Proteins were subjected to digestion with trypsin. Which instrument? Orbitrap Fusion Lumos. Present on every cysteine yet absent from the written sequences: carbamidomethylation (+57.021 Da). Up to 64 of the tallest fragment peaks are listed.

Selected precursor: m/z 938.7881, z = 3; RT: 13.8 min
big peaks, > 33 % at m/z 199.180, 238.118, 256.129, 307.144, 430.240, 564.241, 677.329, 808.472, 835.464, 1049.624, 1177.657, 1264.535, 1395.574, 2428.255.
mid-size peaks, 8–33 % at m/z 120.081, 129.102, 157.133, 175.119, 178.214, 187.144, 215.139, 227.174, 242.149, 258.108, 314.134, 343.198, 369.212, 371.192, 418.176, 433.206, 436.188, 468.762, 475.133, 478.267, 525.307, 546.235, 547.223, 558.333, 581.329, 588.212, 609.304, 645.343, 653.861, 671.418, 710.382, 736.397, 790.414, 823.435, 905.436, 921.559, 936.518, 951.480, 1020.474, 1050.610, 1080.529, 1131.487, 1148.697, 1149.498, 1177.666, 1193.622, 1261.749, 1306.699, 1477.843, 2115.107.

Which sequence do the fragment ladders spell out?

The 3+ precursor ion, m/z 938.7881, has neutral mass 2813.342 Da.

Take water plus a proton (19.018) as the start and read the y series from the C-terminus:
y2 307.144: +288.126 = a mass that would fit C(+57.02) + K
y3 436.188: +129.044 = E
y4 564.241: +128.053 = Q
y5 677.329: +113.088 = L/I
y6 790.414: +113.085 = L/I
y7 905.436: +115.022 = D
y8 1020.474: +115.038 = D
y9 1149.498: +129.024 = E
y10 1264.535: +115.037 = D
y11 1395.574: +131.039 = M
Last y -> MH+ (whole peptide): 1418.78 = a gap of unknown composition

b ladder (N-terminus first), start = proton (1.007):
b2 227.174: +226.167 = a gap consistent with L/I + L/I
b? 736.397: +509.223 = a gap of unknown composition
b? 835.464: +99.067 = V
b? 936.518: +101.054 = T
b? 1177.657: +241.139 = a mass that would fit L/I + Q
b? 1306.699: +129.042 = E

Joining the ladders at b 1306.699 and y 1395.574: 113.08 = L/I

What the steps support is <226.167><509.223>VT<241.139>ELMDEDDLLQE<288.126>; they leave the rest open. Each L may be isoleucine.

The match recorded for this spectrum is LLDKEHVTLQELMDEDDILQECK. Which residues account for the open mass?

Gap 226.167 -> LL (226.168)
Gap 509.223 -> DKEH (509.223)
Gap 241.139 -> LQ (241.143)
Gap 288.126 -> C(+57.02)K (288.126)
The peptide's calculated mass is 2813.346 Da.

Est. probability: 99%
Peak identities:
129.102,y_1-H2O
187.144,TL-CO internal
199.180,a_2
215.139,TL internal
227.174,b_2
242.149,LQ internal
258.108,QE internal
307.144,y_2
343.198,TLQ internal
371.192,LQE internal
418.176,y_3-H2O
436.188,y_3
468.762,b_8^2
475.133,DEDD internal
525.307,b_9^2
546.235,y_4-H2O
547.223,y_4-NH3
564.241,y_4
581.329,b_5-H2O
645.343,b_11-NH3^2
653.861,b_11^2
677.329,y_5
710.382,b_12^2
736.397,b_6
790.414,y_6
835.464,b_7
905.436,y_7
936.518,b_8
1020.474,y_8
1131.487,y_9-H2O
1149.498,y_9
1177.657,b_10
1264.535,y_10
1306.699,b_11
1395.574,y_11
Further peaks fit a co-eluting peptide: ATTLPTDFNYNVDTLVQLHLKPGTR, charge 3, m/z 938.83; its peaks: y_1 175.119, y_4 430.240, y_5 558.333, y_6 671.418, y_8 921.559, y_9 1049.624, y_10 1148.697, y_13 1477.843, y_21 2428.255